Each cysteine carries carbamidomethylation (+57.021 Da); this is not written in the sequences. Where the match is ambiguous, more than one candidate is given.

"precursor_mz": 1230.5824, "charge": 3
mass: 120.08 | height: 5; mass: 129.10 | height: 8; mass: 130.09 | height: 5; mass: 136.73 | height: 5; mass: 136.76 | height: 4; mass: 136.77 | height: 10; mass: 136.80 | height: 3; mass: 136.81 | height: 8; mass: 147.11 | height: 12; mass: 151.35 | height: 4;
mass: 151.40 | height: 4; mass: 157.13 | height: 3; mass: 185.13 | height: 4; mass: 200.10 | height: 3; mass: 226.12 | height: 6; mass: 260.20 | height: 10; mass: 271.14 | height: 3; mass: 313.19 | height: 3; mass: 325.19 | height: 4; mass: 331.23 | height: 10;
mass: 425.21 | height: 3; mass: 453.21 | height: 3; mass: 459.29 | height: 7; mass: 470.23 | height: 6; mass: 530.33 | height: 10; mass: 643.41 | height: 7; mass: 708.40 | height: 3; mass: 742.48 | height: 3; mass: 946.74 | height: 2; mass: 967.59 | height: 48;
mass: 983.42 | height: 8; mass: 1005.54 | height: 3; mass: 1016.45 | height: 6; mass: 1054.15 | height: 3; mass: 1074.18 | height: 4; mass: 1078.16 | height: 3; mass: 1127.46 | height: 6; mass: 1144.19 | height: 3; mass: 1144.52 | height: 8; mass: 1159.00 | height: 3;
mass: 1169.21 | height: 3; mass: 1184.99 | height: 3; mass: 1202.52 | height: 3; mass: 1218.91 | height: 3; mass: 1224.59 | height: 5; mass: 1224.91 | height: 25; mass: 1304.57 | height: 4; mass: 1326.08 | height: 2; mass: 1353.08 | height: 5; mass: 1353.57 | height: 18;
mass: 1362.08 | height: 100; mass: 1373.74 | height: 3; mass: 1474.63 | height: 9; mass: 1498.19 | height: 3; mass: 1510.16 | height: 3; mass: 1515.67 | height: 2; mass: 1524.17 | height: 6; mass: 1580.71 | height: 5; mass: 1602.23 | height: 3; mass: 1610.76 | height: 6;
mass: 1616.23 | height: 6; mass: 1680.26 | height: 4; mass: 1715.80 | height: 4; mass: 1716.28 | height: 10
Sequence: LAGNNPQGGSQQQQQQQQNMLSGFDPQVLAQALK with a calcium ion in place of two protons (+37.947 Da); the site is not settled - about even, 40%
Identified fragments:
mass: 120.08 | height: 5 | ann: Imm-F; mass: 129.10 | height: 8 | ann: y1-18; mass: 130.09 | height: 5 | ann: y1-17; mass: 136.73 | height: 5 | ann: ?; mass: 136.76 | height: 4 | ann: ?; mass: 136.77 | height: 10 | ann: ?; mass: 136.80 | height: 3 | ann: ?; mass: 136.81 | height: 8 | ann: ?; mass: 147.11 | height: 12 | ann: y1; mass: 151.35 | height: 4 | ann: ?;
mass: 151.40 | height: 4 | ann: ?; mass: 157.13 | height: 3 | ann: a2; mass: 185.13 | height: 4 | ann: b2; mass: 200.10 | height: 3 | ann: ?; mass: 226.12 | height: 6 | ann: ?; mass: 260.20 | height: 10 | ann: y2; mass: 271.14 | height: 3 | ann: int(AQA); mass: 313.19 | height: 3 | ann: int(LAQ); mass: 325.19 | height: 4 | ann: int(PQV); mass: 331.23 | height: 10 | ann: y3;
mass: 425.21 | height: 3 | ann: ?; mass: 453.21 | height: 3 | ann: b5-17; mass: 459.29 | height: 7 | ann: y4; mass: 470.23 | height: 6 | ann: b5; mass: 530.33 | height: 10 | ann: y5; mass: 643.41 | height: 7 | ann: y6; mass: 708.40 | height: 3 | ann: ?; mass: 742.48 | height: 3 | ann: y7; mass: 946.74 | height: 2 | ann: ?; mass: 967.59 | height: 48 | ann: y9;
mass: 983.42 | height: 8 | ann: ?; mass: 1005.54 | height: 3 | ann: ?; mass: 1016.45 | height: 6 | ann: ?; mass: 1054.15 | height: 3 | ann: ?; mass: 1074.18 | height: 4 | ann: ?; mass: 1078.16 | height: 3 | ann: ?; mass: 1127.46 | height: 6 | ann: ?; mass: 1144.19 | height: 3 | ann: ?; mass: 1144.52 | height: 8 | ann: ?; mass: 1159.00 | height: 3 | ann: ?;
mass: 1169.21 | height: 3 | ann: y32(3+); mass: 1184.99 | height: 3 | ann: ?; mass: 1202.52 | height: 3 | ann: ?; mass: 1218.91 | height: 3 | ann: ?; mass: 1224.59 | height: 5 | ann: ?; mass: 1224.91 | height: 25 | ann: precursor-17(3+); mass: 1304.57 | height: 4 | ann: ?; mass: 1326.08 | height: 2 | ann: ?; mass: 1353.08 | height: 5 | ann: ?; mass: 1353.57 | height: 18 | ann: ?;
mass: 1362.08 | height: 100 | ann: ?; mass: 1373.74 | height: 3 | ann: ?; mass: 1474.63 | height: 9 | ann: ?; mass: 1498.19 | height: 3 | ann: y27(2+); mass: 1510.16 | height: 3 | ann: ?; mass: 1515.67 | height: 2 | ann: ?; mass: 1524.17 | height: 6 | ann: ?; mass: 1580.71 | height: 5 | ann: ?; mass: 1602.23 | height: 3 | ann: y29-17(2+); mass: 1610.76 | height: 6 | ann: y29(2+);
mass: 1616.23 | height: 6 | ann: ?; mass: 1680.26 | height: 4 | ann: ?; mass: 1715.80 | height: 4 | ann: y31-18(2+); mass: 1716.28 | height: 10 | ann: y31-17(2+)

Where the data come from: Sample conditions: organism: Brassica napus; material: rapeseed protein isolate; extract: alkaline extraction, acid precipitation, soluble at pH 7.2, ultrafiltration 3 kDa. Proteins were proteolysed with trypsin. Spectra from Orbitrap Exploris 480, fragmentation method HCD.